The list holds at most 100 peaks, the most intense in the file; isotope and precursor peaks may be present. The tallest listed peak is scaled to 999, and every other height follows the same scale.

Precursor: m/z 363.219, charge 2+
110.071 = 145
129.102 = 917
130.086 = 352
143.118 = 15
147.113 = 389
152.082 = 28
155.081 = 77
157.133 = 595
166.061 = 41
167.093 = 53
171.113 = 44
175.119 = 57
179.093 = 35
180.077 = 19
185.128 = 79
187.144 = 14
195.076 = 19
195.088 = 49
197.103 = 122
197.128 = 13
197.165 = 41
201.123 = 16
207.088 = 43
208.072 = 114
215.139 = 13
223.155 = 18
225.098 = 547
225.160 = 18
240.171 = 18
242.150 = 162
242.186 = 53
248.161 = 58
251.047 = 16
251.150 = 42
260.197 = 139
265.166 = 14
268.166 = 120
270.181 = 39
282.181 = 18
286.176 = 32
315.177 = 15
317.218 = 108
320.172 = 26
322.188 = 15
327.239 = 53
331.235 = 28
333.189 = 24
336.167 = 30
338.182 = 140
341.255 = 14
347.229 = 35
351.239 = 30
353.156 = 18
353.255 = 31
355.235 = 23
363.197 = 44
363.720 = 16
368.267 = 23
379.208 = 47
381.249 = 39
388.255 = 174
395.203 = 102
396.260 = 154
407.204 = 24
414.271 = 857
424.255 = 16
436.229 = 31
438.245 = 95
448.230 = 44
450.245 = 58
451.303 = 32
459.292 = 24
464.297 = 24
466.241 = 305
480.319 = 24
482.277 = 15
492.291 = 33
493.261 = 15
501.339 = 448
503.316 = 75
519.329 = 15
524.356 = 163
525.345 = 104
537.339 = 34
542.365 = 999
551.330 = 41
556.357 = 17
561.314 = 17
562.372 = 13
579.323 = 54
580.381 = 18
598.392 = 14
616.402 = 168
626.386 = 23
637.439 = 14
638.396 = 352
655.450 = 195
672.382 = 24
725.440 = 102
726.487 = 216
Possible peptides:
- SHLGALK [0.99]
Formula: C32H56N10O9
Monoisotopic mass: 724.4232 Da
Share of listed intensity explained: 45%
Bonds covered: 6 of 6
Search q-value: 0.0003
Neutral mass: 724.423 Da
Order not shown by the fragments: none
Peak identities:
129.102	y1-H2O+
225.098	b2+
501.339	y5+
147.113	y1+
130.086	y1-NH3+
638.396	y6+
466.241	b5+
388.255	y4+
242.150	int LGA
110.071	imm. H
338.182	b3+
260.197	y2+
197.103	a2+
395.203	b4+
438.245	a5+
579.323	b6+
242.186	y2-H2O+
379.208	int HLGA
448.230	b5-H2O+
207.088	b2-H2O+
551.330	a6+
331.235	y3+
320.172	b3-H2O+
355.235	int LGAL
561.314	b6-H2O+

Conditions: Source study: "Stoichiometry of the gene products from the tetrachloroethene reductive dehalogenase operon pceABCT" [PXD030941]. Proteolytic enzyme: trypsin. For these measurements the instrument was Orbitrap Exploris 480.